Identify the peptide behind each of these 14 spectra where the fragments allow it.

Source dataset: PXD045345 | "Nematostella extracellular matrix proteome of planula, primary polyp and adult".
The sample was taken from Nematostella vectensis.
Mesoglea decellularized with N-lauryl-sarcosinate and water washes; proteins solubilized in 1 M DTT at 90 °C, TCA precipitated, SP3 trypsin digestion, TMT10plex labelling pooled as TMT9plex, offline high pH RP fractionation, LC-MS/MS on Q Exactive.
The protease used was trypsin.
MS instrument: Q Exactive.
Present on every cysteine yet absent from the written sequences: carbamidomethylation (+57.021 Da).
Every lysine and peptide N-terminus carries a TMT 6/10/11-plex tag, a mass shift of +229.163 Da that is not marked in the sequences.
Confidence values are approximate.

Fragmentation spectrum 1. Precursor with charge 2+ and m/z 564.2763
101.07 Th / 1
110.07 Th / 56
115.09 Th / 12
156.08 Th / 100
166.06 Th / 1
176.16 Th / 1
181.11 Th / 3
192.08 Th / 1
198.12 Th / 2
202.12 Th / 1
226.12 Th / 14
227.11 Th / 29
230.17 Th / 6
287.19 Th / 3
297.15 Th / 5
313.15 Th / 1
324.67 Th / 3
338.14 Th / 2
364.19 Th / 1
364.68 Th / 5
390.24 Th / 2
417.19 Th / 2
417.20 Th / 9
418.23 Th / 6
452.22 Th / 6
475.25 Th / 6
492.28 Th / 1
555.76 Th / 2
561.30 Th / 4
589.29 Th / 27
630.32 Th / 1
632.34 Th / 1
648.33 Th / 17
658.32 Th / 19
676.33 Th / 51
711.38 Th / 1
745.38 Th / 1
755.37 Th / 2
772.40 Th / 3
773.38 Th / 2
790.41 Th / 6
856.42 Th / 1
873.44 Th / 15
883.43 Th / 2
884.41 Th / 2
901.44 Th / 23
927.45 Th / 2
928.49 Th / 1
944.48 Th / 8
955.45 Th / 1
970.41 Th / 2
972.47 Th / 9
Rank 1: unidentified

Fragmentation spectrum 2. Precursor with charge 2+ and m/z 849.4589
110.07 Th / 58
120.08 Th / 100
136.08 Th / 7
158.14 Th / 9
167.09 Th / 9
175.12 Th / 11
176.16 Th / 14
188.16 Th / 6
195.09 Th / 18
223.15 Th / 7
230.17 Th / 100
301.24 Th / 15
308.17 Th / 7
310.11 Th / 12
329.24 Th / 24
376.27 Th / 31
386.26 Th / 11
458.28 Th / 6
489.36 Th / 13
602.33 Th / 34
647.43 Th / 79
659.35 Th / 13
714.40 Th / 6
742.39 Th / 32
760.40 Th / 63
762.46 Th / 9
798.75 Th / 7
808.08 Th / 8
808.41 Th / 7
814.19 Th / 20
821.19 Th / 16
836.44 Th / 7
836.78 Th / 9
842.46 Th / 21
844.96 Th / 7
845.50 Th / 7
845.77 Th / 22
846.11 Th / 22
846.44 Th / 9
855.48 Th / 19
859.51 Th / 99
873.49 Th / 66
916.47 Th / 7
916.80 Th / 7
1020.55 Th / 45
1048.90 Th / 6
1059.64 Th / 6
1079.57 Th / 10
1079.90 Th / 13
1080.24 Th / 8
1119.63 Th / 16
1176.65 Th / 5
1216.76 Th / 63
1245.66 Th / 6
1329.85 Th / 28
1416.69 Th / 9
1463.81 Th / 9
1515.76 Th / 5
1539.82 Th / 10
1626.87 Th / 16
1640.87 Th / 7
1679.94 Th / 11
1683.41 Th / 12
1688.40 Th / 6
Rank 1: no confident match

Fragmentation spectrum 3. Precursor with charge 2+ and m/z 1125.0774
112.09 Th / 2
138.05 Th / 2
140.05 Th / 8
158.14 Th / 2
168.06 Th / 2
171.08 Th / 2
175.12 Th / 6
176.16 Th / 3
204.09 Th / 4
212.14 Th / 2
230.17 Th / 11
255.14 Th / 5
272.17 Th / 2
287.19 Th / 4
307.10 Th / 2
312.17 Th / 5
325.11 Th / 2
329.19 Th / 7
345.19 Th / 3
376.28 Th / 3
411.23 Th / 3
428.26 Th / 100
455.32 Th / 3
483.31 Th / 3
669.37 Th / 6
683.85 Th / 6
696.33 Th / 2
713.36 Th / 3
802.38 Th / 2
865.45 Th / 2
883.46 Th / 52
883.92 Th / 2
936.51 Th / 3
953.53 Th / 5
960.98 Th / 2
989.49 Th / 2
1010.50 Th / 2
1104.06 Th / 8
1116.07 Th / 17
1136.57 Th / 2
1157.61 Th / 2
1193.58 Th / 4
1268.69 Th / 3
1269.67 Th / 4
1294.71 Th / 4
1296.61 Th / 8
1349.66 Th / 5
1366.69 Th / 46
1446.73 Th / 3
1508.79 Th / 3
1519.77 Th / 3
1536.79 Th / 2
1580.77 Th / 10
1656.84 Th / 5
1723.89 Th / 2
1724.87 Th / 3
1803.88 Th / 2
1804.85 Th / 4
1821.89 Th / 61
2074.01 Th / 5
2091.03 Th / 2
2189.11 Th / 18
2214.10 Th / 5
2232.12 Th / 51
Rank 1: unassigned

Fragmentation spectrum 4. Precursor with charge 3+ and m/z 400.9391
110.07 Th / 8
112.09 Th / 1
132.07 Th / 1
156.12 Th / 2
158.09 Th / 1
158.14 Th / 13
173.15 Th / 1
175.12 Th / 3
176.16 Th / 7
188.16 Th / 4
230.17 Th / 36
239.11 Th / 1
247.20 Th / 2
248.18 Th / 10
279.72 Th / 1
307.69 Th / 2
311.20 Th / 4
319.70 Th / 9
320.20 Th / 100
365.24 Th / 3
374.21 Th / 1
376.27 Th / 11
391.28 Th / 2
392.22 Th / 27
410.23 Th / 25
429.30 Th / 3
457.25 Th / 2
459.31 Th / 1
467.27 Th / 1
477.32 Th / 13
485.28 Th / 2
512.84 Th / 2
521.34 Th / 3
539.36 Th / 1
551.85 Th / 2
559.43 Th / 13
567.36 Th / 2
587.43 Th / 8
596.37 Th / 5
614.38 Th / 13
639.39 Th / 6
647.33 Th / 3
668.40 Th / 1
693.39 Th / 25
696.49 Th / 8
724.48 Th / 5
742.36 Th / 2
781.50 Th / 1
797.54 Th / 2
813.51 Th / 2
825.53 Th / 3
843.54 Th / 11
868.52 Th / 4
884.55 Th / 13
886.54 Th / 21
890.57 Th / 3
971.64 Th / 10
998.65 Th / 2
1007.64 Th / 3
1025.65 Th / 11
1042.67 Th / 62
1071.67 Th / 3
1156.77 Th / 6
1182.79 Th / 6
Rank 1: unknown

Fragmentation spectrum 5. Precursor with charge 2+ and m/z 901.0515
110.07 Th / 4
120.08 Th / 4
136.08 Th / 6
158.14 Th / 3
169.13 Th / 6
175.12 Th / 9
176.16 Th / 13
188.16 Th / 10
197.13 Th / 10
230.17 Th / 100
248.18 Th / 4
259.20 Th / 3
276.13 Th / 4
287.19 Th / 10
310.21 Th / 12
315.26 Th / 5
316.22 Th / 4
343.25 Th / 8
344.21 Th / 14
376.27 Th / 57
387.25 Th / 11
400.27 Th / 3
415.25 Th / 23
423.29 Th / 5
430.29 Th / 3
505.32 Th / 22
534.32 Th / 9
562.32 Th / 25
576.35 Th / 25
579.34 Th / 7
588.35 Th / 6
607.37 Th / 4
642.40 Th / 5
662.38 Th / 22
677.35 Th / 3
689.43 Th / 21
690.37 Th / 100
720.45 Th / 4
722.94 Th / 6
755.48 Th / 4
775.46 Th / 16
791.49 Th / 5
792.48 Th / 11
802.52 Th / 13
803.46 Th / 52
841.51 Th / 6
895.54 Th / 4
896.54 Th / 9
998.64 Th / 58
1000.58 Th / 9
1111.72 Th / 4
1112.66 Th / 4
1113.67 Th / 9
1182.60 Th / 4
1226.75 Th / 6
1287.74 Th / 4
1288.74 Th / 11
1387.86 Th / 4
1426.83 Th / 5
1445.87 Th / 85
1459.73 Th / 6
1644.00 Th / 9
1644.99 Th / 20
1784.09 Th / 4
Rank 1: GGAFQIPVILAEK
Probability correct: 0.99
Share of listed intensity explained: 67% | Bond coverage: 11 of 12
Peak assignments: 376.27 [y1], 505.32 [y2], 576.35 [y3], 689.43 [y4], 802.52 [y5], 998.64 [y7], 1111.72 [y8], 287.19 [b1], 344.21 [b2], 415.25 [b3], 562.32 [b4], 690.37 [b5], 803.46 [b6], 1112.66 [b9], 259.20 [a1], 316.22 [a2], 387.25 [a3], 534.32 [a4], 662.38 [a5], 775.46 [a6], 169.13 [PV-CO internal], 197.13 [PV internal], 276.13 [FQ internal], 310.21 [IPV internal], 423.29 [IPVI internal], 120.08 [imm F], 230.17 [cleaved tag]

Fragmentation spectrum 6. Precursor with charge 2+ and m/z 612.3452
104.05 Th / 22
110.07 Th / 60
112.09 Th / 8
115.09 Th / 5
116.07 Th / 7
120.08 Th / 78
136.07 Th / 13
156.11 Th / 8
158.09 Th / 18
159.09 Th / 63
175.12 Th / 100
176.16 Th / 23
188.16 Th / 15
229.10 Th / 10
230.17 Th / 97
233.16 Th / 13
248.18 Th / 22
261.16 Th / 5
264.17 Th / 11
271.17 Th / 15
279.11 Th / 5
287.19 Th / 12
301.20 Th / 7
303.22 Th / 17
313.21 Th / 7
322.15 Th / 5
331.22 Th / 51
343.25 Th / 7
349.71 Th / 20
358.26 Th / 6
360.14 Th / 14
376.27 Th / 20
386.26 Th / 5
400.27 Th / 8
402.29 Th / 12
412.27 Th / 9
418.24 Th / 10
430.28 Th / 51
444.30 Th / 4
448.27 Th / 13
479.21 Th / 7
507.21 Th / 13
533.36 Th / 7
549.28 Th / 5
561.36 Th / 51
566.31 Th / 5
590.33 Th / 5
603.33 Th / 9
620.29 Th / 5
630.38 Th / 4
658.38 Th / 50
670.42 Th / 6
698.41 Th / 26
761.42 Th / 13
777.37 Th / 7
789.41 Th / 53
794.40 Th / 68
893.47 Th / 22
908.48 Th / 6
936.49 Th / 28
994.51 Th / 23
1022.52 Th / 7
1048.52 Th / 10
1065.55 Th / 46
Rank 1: TVPMMFIR
Probability correct: 0.85
Share of listed intensity explained: 61% | Bond coverage: 6 of 7
Peak assignments: 175.12 [y1], 566.31 [y4], 794.40 [y6], 893.47 [y7], 331.22 [b1], 430.28 [b2], 658.38 [b4], 789.41 [b5], 936.49 [b6], 158.09 [y1-NH3], 271.17 [y2-NH3], 418.24 [y3-NH3], 549.28 [y4-NH3], 777.37 [y6-NH3], 412.27 [b2-H2O], 303.22 [a1], 402.29 [a2], 630.38 [a4], 761.42 [a5], 908.48 [a6], 603.33 [prec-H2O²⁺], 229.10 [PM internal], 233.16 [FI-CO internal], 261.16 [FI internal], 279.11 [MF internal], 360.14 [PMM internal], 507.21 [PMMF internal], 620.29 [PMMFI internal], 104.05 [imm M], 112.09 [imm R-NH3], 120.08 [imm F], 230.17 [cleaved tag]

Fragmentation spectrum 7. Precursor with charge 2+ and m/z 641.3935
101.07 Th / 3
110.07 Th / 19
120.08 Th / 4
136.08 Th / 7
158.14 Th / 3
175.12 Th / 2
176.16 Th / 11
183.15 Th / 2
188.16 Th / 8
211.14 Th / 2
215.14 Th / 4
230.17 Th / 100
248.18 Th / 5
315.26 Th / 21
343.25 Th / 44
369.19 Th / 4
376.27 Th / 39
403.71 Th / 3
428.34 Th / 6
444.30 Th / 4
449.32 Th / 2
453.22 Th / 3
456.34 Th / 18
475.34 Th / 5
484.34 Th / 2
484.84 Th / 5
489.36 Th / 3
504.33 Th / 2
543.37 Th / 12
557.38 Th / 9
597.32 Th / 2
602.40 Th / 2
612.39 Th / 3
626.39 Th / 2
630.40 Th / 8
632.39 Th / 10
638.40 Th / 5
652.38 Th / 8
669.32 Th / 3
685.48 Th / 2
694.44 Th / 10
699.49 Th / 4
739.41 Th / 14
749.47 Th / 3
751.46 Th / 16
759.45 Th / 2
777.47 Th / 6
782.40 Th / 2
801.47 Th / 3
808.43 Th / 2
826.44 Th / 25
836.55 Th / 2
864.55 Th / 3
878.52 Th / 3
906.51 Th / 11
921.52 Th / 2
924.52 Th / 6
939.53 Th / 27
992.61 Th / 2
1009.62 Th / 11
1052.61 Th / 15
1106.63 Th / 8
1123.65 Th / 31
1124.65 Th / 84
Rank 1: LLSSFEK
Probability correct: 0.95
Share of listed intensity explained: 54% | Bond coverage: 6 of 6
Peak assignments: 376.27 [y1], 652.38 [y3], 739.41 [y4], 826.44 [y5], 939.53 [y6], 343.25 [b1], 456.34 [b2], 543.37 [b3], 630.40 [b4], 777.47 [b5], 906.51 [b6], 808.43 [y5-H2O], 921.52 [y6-H2O], 612.39 [b4-H2O], 759.45 [b5-H2O], 315.26 [a1], 428.34 [a2], 602.40 [a4], 749.47 [a5], 878.52 [a6], 632.39 [prec-H2O²⁺], 120.08 [imm F], 230.17 [cleaved tag]

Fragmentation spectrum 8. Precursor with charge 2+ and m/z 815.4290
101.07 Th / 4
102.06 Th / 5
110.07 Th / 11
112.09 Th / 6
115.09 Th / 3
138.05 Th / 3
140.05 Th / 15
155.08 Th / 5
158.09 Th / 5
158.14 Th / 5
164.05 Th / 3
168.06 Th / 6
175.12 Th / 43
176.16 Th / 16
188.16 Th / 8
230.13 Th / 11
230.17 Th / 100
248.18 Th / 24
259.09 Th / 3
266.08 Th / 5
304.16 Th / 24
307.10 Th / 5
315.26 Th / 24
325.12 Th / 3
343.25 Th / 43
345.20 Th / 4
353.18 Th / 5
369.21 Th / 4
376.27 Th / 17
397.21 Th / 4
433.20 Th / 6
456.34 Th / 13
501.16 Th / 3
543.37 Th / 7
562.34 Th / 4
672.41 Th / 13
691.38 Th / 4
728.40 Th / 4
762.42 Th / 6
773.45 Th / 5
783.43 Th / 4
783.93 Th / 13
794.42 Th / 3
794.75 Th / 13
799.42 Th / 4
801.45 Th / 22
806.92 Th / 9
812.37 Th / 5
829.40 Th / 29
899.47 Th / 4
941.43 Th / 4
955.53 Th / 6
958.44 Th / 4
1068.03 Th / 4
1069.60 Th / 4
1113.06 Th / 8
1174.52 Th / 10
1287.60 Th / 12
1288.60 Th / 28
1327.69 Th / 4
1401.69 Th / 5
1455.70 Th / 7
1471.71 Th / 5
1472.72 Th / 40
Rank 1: IISEEPGLEEER
Probability correct: 0.99
Share of listed intensity explained: 55% | Bond coverage: 9 of 11
Peak assignments: 175.12 [y1], 304.16 [y2], 433.20 [y3], 829.40 [y7], 958.44 [y8], 1174.52 [y10], 1287.60 [y11], 343.25 [b1], 456.34 [b2], 543.37 [b3], 672.41 [b4], 801.45 [b5], 955.53 [b7], 158.09 [y1-NH3], 812.37 [y7-NH3], 315.26 [a1], 773.45 [a5], 806.92 [prec-NH3²⁺], 397.21 [EPGL internal], 102.06 [imm E], 112.09 [imm R-NH3], 230.17 [cleaved tag]

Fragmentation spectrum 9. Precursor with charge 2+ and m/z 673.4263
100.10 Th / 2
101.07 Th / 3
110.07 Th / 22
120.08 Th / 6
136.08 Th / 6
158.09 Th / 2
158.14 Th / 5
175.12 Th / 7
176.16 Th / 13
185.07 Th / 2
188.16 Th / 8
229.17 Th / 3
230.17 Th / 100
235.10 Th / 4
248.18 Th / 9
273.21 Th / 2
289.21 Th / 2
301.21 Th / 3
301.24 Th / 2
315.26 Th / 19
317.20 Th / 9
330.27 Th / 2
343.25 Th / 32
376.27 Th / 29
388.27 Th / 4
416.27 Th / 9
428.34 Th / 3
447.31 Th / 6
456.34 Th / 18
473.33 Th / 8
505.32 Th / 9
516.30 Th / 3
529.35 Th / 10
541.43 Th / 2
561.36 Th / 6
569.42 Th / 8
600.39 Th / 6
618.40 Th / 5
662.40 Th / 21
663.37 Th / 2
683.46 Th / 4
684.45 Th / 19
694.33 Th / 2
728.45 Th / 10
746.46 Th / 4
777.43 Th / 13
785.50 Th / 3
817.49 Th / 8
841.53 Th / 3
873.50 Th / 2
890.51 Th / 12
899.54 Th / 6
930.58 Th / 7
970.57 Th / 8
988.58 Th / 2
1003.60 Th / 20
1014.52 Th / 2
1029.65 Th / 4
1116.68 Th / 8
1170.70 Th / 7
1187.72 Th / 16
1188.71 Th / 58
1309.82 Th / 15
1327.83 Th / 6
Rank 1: ILLDTNAK
Probability correct: 0.95
Share of listed intensity explained: 50% | Bond coverage: 7 of 7
Peak assignments: 376.27 [y1], 447.31 [y2], 561.36 [y3], 662.40 [y4], 777.43 [y5], 890.51 [y6], 1003.60 [y7], 343.25 [b1], 456.34 [b2], 569.42 [b3], 684.45 [b4], 785.50 [b5], 899.54 [b6], 970.57 [b7], 315.26 [a1], 428.34 [a2], 541.43 [a3], 230.17 [cleaved tag]

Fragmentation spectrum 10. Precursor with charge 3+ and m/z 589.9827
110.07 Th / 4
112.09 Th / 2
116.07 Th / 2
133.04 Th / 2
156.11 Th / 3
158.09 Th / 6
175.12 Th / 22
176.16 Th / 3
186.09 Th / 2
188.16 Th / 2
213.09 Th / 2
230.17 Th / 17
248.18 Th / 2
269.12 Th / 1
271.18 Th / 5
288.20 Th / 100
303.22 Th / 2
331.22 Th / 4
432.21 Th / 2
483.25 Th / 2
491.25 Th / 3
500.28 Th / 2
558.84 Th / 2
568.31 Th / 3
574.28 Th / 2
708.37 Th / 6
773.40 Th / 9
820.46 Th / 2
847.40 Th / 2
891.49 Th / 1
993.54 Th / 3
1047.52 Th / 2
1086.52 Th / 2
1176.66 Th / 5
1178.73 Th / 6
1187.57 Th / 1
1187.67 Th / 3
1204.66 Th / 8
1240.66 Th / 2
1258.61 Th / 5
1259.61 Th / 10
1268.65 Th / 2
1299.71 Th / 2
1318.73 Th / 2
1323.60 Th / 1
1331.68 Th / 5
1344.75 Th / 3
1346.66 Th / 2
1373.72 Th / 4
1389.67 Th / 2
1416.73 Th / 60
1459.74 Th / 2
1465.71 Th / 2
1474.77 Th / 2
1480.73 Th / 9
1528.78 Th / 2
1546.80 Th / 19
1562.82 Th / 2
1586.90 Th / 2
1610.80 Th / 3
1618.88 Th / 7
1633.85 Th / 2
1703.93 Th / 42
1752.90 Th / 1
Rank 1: TCM[Oxidation]LCKPDIR
Probability correct: 0.75
Peak assignments: 175.12 [y1], 288.20 [y2], 500.28 [y4], 331.22 [b1], 491.25 [b2], 1268.65 [b6], 1480.73 [b8], 158.09 [y1-NH3], 271.18 [y2-NH3], 483.25 [y4-NH3], 1373.72 [y9-CH4SO], 574.28 [b3-CH4SO], 847.40 [b5-CH4SO], 1204.66 [b6-CH4SO], 1416.73 [b8-CH4SO], 303.22 [a1], 1240.66 [a6], 112.09 [imm R-NH3], 133.04 [imm C(cam)], 230.17 [cleaved tag]

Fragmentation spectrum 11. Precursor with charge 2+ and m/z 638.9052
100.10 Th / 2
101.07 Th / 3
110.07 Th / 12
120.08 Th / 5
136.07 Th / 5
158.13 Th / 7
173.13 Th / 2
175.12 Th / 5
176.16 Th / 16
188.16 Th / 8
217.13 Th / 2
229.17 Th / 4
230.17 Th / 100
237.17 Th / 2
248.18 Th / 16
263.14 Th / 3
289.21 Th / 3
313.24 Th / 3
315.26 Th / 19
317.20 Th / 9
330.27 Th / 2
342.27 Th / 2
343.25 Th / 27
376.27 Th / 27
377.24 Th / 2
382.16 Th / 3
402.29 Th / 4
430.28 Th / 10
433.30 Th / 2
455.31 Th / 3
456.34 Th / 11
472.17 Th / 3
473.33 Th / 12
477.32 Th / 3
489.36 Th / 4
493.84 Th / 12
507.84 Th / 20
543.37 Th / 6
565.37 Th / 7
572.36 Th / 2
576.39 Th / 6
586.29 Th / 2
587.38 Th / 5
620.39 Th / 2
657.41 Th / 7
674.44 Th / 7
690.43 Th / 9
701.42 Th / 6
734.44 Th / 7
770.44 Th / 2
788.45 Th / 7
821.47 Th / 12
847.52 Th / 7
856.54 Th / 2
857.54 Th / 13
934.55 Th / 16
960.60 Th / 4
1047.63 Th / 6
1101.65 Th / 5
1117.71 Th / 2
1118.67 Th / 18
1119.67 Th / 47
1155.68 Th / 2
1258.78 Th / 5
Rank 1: IIMNSLK
Probability correct: 0.80
Other contenders: LLMNSLK, probability 0.10
The sequence fits with Ile and with Leu.
Peak assignments under the best match: 376.27 [y1], 489.36 [y2], 576.39 [y3], 690.43 [y4], 821.47 [y5], 934.55 [y6], 343.25 [b1], 456.34 [b2], 587.38 [b3], 701.42 [b4], 788.45 [b5], 770.44 [b5-H2O], 315.26 [a1], 230.17 [cleaved tag]

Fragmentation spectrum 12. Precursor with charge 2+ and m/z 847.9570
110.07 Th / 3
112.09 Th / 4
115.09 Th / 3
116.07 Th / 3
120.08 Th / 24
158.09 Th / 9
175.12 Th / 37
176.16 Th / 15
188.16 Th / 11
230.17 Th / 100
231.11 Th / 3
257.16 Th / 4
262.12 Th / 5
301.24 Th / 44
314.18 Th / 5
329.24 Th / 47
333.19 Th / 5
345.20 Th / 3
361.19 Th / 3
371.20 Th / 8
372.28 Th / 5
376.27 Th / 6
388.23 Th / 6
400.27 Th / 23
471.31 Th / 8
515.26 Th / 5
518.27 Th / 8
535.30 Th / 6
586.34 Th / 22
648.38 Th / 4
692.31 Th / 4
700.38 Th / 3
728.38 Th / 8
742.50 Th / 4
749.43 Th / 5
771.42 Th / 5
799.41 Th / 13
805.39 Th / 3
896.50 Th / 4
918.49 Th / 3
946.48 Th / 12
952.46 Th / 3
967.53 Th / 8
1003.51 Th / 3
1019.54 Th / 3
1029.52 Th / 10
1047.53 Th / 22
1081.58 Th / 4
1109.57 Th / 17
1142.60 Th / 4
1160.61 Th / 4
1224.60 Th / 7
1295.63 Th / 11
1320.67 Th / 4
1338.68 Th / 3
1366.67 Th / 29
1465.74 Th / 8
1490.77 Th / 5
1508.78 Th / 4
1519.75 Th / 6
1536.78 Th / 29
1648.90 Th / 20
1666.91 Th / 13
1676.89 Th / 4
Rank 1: no reliable match

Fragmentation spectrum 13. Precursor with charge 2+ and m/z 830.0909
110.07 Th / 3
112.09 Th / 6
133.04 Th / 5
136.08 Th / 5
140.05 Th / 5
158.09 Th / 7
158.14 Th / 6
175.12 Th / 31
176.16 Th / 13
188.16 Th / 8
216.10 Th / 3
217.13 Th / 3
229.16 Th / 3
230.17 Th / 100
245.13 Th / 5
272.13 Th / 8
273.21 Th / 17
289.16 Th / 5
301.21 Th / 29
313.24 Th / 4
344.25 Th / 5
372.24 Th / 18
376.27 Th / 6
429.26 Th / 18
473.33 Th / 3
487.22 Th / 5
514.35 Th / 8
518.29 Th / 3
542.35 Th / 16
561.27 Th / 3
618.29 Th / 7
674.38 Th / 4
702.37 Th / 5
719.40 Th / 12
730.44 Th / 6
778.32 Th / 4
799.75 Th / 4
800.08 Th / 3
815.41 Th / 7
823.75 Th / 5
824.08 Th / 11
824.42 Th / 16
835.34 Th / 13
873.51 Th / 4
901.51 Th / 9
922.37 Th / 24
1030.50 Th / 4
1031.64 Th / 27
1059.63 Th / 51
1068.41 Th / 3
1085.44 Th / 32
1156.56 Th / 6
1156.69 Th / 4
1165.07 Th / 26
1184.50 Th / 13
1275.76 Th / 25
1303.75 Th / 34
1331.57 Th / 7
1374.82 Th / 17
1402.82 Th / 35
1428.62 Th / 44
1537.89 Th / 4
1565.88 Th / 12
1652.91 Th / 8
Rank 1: no confident match

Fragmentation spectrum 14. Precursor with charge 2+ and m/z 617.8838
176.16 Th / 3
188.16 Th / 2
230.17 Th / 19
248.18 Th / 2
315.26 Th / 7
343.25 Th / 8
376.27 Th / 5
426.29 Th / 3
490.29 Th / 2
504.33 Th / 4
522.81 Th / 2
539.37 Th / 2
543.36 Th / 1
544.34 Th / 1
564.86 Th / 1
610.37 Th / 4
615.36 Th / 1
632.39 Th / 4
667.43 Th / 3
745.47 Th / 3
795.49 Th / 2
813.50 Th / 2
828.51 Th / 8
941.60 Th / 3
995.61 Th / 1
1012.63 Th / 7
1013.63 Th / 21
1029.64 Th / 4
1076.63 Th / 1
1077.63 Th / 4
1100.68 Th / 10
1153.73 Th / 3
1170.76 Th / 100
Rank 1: IM[Oxidation]QIGAK
Probability correct: 0.35
Other contenders: IM[Oxidation]IQGAK, probability 0.05
The order of two neighbouring residues is in doubt.
Peak assignments under the best match: 376.27 [y1], 504.33 [y3], 745.47 [y5], 343.25 [b1], 490.29 [b2], 828.51 [y6-CH4SO], 426.29 [b2-CH4SO], 667.43 [b4-CH4SO], 795.49 [b6-CH4SO], 315.26 [a1], 230.17 [cleaved tag]